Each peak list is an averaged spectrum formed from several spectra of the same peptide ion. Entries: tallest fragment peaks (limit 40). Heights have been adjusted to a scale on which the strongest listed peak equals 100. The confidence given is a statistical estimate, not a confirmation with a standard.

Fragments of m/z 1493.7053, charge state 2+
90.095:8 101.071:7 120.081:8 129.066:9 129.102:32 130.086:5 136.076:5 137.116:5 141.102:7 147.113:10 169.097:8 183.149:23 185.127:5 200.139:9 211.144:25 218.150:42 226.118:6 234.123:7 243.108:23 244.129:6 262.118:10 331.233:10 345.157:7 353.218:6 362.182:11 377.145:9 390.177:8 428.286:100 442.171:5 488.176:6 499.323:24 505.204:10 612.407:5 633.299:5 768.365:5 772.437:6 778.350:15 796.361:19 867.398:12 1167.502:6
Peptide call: GANFDKYAGQDIVSNASC(+57.02)TTNC(+57.02)LAPLAK
Posterior probability: 0.99
Other candidates: none close
Modified residues: carbamidomethylation on C18 and carbamidomethylation on C22 | Chemical formula: C126H200N36O44S2 | Intensity explained: 96% | Backbone bonds with an ion: 15 of 27 | Order taken from the database: G1-A2, G9-D11, I12-N21
Interpreted peaks:
101.071: a2
120.081: F immonium
129.066: b2
129.102: y1-H2O
130.086: y1-NH3
136.076: Y immonium
141.102: int AP-CO
147.113: y1
169.097: int AP
183.149: int PL-CO
185.127: int LA
200.139: y2-H2O
211.144: int PL
218.150: y2
234.123: int NF-CO
243.108: b3
244.129: int DK
262.118: int NF
331.233: y3
345.157: int C(+57.02)LA
353.218: int APLA
362.182: a4
377.145: int NFD
390.177: b4
428.286: y4
488.176: b5-NH3
499.323: y5
505.204: b5
612.407: y6
633.299: b6
768.365: a7
772.437: y7
778.350: b7-H2O
796.361: b7
867.398: b8
1167.502: b11

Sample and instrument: The sample analysed here came from Escherichia coli. The method of fragmentation was HCD.